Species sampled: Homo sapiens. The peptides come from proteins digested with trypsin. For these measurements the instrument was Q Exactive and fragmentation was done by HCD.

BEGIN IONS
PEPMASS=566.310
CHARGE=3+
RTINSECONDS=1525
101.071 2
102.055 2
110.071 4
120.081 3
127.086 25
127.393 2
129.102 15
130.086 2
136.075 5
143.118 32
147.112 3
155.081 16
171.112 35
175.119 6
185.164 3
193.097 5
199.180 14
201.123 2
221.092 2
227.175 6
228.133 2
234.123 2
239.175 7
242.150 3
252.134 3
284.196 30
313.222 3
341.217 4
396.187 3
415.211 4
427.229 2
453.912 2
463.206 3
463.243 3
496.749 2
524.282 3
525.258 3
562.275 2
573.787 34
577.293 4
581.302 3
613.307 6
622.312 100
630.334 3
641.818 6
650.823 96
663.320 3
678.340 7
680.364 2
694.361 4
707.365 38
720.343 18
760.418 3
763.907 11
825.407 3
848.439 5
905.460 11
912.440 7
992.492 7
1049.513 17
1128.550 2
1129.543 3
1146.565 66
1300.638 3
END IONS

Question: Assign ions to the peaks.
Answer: 101.07 immonium Q, 127.09 int GP-CO, 143.12 a2+, 155.08 int GP, 171.11 b2+, 175.12 y1+, 199.18 int IL-CO, 201.12 int TV, 227.18 int IL, 252.13 int GPP, 284.20 b3+, 396.19 int PPGSG, 427.23 int PGSGK, 463.21 y3+, 496.75 y9++, 524.28 int PPGSGK, 525.26 y10++, 562.28 y4+, 573.79 y11++, 613.31 y12-H2O++, 622.31 y12++, 641.82 y13-H2O++, 650.82 y13++, 663.32 y5+, 707.37 y14++, 720.34 y6+, 763.91 y15++, 848.44 y7+, 905.46 y8+, 992.49 y9+, 1049.51 y10+, 1128.55 y11-H2O+, 1129.54 y11-NH3+, 1146.57 y11+, 1300.64 y13+

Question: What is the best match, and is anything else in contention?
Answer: AVILGPPGSGKGTVC[Carbamidomethyl]QR - secure

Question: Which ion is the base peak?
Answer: The peak at m/z 622.312 is assigned to y12++, which represents the last 12 residues (PPGSGKGTVCQR), charge 2+.